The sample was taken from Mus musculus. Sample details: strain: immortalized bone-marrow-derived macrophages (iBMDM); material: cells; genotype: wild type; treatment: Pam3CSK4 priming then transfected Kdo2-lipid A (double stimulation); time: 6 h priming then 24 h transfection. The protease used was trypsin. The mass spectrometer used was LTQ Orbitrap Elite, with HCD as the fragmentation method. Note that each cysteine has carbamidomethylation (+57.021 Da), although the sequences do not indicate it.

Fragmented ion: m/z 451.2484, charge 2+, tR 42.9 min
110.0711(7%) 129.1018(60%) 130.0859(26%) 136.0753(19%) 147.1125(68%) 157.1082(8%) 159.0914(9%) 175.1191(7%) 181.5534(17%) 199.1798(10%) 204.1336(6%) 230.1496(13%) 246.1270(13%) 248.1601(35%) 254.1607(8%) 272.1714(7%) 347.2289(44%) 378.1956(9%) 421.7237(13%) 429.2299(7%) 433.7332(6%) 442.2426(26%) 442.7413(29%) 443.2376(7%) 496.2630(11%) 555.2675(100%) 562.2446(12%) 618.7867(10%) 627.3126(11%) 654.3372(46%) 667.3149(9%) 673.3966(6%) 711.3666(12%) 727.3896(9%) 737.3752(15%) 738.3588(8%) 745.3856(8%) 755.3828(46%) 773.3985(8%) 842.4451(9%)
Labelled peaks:
- y1, 147.1125
- y2, 248.1601
- y3, 347.2289
- y6, 745.3856
- b2, 254.1607
- b4, 555.2675
- b5, 654.3372
- b6, 755.3828
- b6 2+, 378.1956
- y1-H2O, 129.1018
- y1-NH3, 130.0859
- y2-H2O, 230.1496
- b6-H2O, 737.3752
- b6-NH3, 738.3588
- a6, 727.3896
- precursor-H2O 2+, 442.2426
- imm(W), 159.0914
- precursor-H2O 2+ isotope, 442.7413
Best candidate: RPWDVTK (confidence 98%)
Chemical formula: C41H64N12O11; Theoretical neutral mass: 900.4818 Da; Protein's organism: Mus musculus; Measured neutral mass: 900.482 Da; Specificity: one end was not made by the enzyme